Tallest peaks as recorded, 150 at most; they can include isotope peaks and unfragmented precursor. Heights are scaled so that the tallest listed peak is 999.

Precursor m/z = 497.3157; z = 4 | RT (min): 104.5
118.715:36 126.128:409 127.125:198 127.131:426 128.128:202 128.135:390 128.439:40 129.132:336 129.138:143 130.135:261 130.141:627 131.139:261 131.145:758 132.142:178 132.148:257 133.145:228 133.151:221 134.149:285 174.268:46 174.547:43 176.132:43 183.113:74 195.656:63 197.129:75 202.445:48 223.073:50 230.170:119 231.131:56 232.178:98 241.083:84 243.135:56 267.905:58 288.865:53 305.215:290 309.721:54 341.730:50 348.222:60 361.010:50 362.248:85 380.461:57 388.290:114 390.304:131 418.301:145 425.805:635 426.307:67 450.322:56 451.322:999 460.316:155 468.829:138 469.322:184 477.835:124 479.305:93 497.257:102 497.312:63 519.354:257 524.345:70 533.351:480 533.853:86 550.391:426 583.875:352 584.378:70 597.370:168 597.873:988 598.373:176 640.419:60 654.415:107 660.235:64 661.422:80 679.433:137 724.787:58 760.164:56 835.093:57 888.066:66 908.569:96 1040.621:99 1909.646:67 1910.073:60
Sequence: (+304.21)-IK(+304.21)SQELEVK(+304.21)
Confidence in the match: 99%
Modified residues: a TMTpro tag on the N-terminus, a TMTpro tag on K2 and a TMTpro tag on K9; Mass error: -0.3 ppm; Bond coverage: 8 of 8; Source protein: Cytoplasmic dynein 1 heavy chain 1 (Dync1h1, Q9JHU4); Taxon: Mus musculus; Measured neutral mass: 1985.234 Da; Order not fixed by the main ion series: none
Peaks accounted for:
126.128	reporter
127.125	reporter
127.131	reporter
128.128	reporter
128.135	reporter
129.132	reporter
129.138	reporter
130.135	reporter
130.141	reporter
131.139	reporter
131.145	reporter
132.142	reporter
132.148	reporter
133.145	reporter
133.151	reporter
134.149	reporter
243.135	EL internal
305.215	whole tag
390.304	a(1)
418.301	b(1)
425.805	b(2)++
426.307	b(2)++ 13C
451.322	y(1)
460.316	b(3)-H2O++
469.322	b(3)++
524.345	b(4)-H2O++
533.351	b(4)++
533.853	b(4)++ 13C
550.391	y(2)
597.873	b(5)++
598.373	b(5)++ 13C
654.415	b(6)++
661.422	y(3)-H2O
679.433	y(3)

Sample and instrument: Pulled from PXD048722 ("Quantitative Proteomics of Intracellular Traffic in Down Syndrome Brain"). The sample comes from Mus musculus. Recorded for this sample: strain: Ts65Dn x B6C3F1 offspring; material: cerebral cortex synaptic fraction; extract: Triton-insoluble synaptic fraction. Digestion protease: trypsin. The peptides were measured on Orbitrap Fusion.